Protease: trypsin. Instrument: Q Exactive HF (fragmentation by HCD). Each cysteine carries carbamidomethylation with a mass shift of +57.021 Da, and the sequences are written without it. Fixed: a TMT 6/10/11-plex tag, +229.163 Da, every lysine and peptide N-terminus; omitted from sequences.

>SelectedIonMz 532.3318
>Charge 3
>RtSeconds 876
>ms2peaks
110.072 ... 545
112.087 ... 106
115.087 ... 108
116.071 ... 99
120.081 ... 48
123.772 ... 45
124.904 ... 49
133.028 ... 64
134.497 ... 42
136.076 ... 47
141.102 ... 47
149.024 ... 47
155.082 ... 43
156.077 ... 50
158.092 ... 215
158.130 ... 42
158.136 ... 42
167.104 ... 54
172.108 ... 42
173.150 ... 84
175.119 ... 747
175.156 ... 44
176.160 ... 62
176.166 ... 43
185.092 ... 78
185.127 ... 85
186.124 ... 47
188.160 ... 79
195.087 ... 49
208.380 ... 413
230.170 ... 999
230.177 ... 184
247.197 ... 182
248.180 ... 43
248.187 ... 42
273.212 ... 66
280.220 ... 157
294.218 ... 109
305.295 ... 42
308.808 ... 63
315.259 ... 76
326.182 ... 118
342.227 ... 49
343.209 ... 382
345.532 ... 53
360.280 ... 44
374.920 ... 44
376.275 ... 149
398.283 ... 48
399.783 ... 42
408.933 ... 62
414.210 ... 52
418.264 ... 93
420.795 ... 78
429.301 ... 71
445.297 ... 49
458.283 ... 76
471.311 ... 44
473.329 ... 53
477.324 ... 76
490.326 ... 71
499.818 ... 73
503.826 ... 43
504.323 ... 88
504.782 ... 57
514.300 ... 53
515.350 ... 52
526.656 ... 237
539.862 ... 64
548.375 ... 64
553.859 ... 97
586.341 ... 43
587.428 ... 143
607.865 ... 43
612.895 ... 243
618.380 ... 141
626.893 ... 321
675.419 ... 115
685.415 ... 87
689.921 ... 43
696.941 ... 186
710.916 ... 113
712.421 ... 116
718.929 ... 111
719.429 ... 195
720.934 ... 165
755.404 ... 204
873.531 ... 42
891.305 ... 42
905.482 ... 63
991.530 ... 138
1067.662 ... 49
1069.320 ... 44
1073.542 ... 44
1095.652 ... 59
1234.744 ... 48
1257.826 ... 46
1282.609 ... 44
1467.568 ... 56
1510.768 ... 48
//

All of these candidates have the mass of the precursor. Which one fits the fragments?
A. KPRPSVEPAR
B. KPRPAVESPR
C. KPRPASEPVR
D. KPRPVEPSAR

Option A.

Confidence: fairly high
Annotation:
ion	m/z
y1	175.119
y3	343.209
y3++	172.108
y7	755.404
y9++	504.782
b1	587.428
b1++	294.218
b3++	420.795
b7++	626.893
b8++	675.419
y1-NH3	158.092
y3-NH3	326.182
y9-NH3	991.530
b5-NH3++	504.323
b6-NH3++	553.859
b7-NH3++	618.380
precursor-NH3+++	526.656
R-NH3 immonium	112.087
whole tag	230.170